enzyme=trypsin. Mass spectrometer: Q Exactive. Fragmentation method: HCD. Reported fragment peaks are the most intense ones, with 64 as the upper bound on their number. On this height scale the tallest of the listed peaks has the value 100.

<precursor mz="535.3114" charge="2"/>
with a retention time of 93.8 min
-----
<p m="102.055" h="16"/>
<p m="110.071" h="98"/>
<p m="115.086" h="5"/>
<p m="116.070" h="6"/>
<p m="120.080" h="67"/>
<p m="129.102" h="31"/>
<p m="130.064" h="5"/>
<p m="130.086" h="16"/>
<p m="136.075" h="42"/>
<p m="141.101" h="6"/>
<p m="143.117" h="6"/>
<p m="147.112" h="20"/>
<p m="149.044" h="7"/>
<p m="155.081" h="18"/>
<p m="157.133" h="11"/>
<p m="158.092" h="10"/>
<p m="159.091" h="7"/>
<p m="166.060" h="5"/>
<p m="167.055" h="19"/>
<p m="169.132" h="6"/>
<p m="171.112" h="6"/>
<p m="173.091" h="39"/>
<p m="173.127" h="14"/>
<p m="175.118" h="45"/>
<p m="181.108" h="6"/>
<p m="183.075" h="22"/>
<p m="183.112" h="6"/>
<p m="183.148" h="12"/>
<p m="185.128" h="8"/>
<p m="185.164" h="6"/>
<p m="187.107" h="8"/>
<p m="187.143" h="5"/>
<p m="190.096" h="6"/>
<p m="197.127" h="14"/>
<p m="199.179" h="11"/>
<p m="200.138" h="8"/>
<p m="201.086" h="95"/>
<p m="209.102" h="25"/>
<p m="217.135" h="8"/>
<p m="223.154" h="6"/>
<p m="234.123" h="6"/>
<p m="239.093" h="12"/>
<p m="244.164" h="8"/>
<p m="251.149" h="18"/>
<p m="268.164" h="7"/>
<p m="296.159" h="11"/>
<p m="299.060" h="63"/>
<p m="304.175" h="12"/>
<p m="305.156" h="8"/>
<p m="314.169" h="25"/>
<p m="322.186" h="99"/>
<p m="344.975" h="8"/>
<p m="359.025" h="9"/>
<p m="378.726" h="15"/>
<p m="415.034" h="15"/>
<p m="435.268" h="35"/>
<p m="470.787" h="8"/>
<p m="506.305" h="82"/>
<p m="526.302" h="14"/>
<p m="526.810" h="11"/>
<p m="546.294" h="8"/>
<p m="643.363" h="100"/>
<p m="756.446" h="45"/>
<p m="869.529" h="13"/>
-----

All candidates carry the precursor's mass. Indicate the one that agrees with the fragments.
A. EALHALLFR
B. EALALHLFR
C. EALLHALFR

The answer is EALLHALFR, option C. Ion matches (b and y): 9 for A, 9 for B and 11 for C.

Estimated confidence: secure, 99%
Annotated peaks: {"y1+ +R": 175.118, "y2+ +F": 322.186, "y3+ +L": 435.268, "y4+ +A": 506.305, "y5+ +H": 643.363, "y6+ +L": 756.446, "y6++": 378.726, "y7+ +L": 869.529, "y8++ +A": 470.787, "b2+ +EA": 201.086, "b3+ +L": 314.169, "y1-NH3+": 158.092, "y2-H2O+": 304.175, "y2-NH3+": 305.156, "b2-H2O+": 183.075, "b3-H2O+": 296.159, "b5-H2O+": 546.294, "a1+": 102.055, "a2+": 173.091, "p-H2O++": 526.302, "int. AL-CO": 157.133, "int. HA-CO": 181.108, "int. AL": 185.128, "int. HA": 209.102, "int. LH-CO": 223.154, "int. LH": 251.149, "H immonium": 110.071, "F immonium": 120.080}